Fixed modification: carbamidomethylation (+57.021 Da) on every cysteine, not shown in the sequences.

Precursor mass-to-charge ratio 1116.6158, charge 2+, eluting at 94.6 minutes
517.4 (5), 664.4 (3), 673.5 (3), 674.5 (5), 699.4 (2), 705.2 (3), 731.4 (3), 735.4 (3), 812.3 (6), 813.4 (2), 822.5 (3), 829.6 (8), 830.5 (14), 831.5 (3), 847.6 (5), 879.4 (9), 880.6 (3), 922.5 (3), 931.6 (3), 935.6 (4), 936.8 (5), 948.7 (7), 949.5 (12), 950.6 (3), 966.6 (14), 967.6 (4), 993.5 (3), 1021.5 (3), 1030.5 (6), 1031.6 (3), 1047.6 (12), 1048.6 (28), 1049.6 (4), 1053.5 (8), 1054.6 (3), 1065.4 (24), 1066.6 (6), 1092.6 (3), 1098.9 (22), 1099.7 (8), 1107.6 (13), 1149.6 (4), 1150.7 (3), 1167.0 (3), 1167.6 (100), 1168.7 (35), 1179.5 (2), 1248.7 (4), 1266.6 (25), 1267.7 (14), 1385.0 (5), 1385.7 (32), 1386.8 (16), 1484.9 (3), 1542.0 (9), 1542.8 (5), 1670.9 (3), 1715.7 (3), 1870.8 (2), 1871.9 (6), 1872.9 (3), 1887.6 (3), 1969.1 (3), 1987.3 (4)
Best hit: not identified

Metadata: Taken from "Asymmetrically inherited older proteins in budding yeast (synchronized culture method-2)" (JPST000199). Species sampled: Saccharomyces cerevisiae. The study seeks yeast proteins whose older copies are preferentially retained by mother cells at division, which may contribute to replicative aging. Virgin G1 cells were grown through one synchronized cycle while newly synthesized proteins were labelled with stable-isotope amino acids; mother and daughter cells were then separated and their proteomes analysed in three datasets, each fractionated. Recorded for this sample: run type: fraction series; material: daughter cells; time: one synchronized cell cycle from virgin G1 cells; fraction: 9. enzyme=trypsin. Acquisition was done on LTQ Orbitrap. Fragment masses are of low resolution, good to about 0.5 m/z.